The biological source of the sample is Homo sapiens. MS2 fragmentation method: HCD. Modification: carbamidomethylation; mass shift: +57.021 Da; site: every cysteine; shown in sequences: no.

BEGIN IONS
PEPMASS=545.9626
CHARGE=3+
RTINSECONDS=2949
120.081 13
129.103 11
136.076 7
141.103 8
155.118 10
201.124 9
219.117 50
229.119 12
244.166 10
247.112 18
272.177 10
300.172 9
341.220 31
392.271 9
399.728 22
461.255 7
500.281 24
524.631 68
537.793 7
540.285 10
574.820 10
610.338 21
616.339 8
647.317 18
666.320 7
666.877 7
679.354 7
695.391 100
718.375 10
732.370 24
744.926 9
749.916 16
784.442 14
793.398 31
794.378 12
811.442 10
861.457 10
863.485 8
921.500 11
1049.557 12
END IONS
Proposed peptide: M[Oxidation]VGLANLHAMGIAPPK (confidence 99%)
Modified residues: oxidation on M1; Formula: C72H122N20O19S2; Calculated monoisotopic mass: 1634.8637 Da; Mass error: +1.4 ppm; Matched intensity: 55%; Cleavages seen: 9 of 15; Species: Homo sapiens
Labelled peaks: 244.166 (y2); 341.220 (y3); 784.442 (y8); 921.500 (y9); 461.255 (y9++); 574.820 (y11++); 610.338 (y12++); 666.877 (y13++); 695.391 (y14++); 744.926 (y15++); 247.112 (b2); 129.103 (y1-H2O); 219.117 (a2); 524.631 (precursor-CH4SO+++); 540.285 (precursor-NH3+++)